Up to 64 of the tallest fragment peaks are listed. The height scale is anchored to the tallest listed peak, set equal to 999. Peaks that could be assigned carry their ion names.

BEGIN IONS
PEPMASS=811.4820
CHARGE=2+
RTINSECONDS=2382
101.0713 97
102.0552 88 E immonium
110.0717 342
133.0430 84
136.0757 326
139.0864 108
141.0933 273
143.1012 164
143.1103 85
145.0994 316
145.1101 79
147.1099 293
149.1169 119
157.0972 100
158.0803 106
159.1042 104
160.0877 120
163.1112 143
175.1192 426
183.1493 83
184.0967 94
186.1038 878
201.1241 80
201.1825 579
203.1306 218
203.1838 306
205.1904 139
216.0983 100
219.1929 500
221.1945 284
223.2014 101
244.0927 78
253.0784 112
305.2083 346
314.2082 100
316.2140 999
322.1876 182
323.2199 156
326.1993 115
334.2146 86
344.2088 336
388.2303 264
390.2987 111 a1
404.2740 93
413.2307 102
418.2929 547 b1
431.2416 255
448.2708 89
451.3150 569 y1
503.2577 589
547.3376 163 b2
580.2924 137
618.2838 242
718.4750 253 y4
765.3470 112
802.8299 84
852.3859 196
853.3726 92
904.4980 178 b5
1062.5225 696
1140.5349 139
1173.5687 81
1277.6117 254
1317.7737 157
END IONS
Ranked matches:
1. (itraq8)-IELEDGPLK(itraq8) [0.90]
Error: -3.3 ppm
Explained intensity: 13%
Bonds covered: 4 of 8
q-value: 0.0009
Measured neutral mass: 1620.949 Da
Order not shown by the fragments: L3-D5, G6-L8

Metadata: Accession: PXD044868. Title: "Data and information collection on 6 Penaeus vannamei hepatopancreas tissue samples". The sample was obtained from Penaeus vannamei. Experimental condition: material: hepatopancreas; treatment: white spot syndrome virus infection; time: 12 h post infection. Enzyme used for proteolysis: trypsin. Instrument used: Q Exactive HF.